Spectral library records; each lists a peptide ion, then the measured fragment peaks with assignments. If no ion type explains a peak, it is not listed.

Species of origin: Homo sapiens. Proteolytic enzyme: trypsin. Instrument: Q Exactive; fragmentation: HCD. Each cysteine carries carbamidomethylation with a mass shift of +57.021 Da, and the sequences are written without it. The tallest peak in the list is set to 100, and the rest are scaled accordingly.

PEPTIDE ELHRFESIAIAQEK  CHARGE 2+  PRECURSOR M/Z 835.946
112.087, 13 "immonium R-NH3"
129.102, 29 "y_1-H2O"
130.086, 15 "y_1-NH3"
147.113, 30 "y_1"
200.103, 16 "int(AQ)"
258.145, 37 "y_2-H2O"
276.155, 41 "y_2"
329.146, 13 "int(AQE)"
386.203, 24 "y_3-H2O"
387.187, 32 "y_3-NH3"
404.214, 19 "y_3"
475.250, 84 "y_4"
506.763, 28 "b_8++"
533.275, 13 "b_9-H2O++"
542.282, 100 "b_9++"
588.335, 23 "y_5"
598.823, 38 "b_10++"
634.342, 31 "b_11++"
659.371, 24 "y_6"
698.371, 14 "b_12++"
762.891, 17 "b_13++"
812.404, 24 "b_6"
826.940, 62 "precursor-H2O++"
984.523, 15 "a_8"
1012.518, 33 "b_8"
1055.557, 15 "a_9"
1083.556, 96 "b_9"
1168.646, 43 "a_10"
1196.640, 97 "b_10"
1239.682, 26 "a_11"
1267.678, 86 "b_11"
1367.744, 15 "a_12"
1395.738, 48 "b_12"
1524.777, 26 "b_13"
Match confidence: 0.99